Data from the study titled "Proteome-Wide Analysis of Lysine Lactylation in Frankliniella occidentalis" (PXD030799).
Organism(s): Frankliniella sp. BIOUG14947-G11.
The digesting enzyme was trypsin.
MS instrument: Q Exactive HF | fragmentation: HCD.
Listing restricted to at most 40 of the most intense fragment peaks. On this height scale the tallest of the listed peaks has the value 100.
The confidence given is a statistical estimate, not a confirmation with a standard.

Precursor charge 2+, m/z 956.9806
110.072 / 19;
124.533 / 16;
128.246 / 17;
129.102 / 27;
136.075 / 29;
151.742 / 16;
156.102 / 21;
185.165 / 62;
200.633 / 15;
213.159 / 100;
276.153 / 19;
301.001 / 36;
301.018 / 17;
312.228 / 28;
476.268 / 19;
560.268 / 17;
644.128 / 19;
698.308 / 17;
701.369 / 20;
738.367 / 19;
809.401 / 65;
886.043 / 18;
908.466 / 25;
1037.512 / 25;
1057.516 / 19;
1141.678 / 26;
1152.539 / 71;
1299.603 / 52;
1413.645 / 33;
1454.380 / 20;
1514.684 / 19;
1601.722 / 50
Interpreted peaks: [(276.153, "y2"), (476.268, "y3"), (738.367, "y5"), (809.401, "y6"), (908.466, "y7"), (1037.512, "y8"), (1152.539, "y9"), (1299.603, "y10"), (1413.645, "y11"), (1514.684, "y12"), (1601.722, "y13"), (213.159, "b2"), (312.228, "b3"), (129.102, "y1-H2O"), (185.165, "a2")]
Possible peptides: {"VLVSTNFDEVAFDK[+72.0211]EK": 0.90}
Modified residues: lactylation on K14
Matched intensity: 64%
Bonds covered: 12 of 15
Precursor neutral mass: 1911.947 Da
Order not shown by the fragments: V1-L2, F12-D13, E15-K16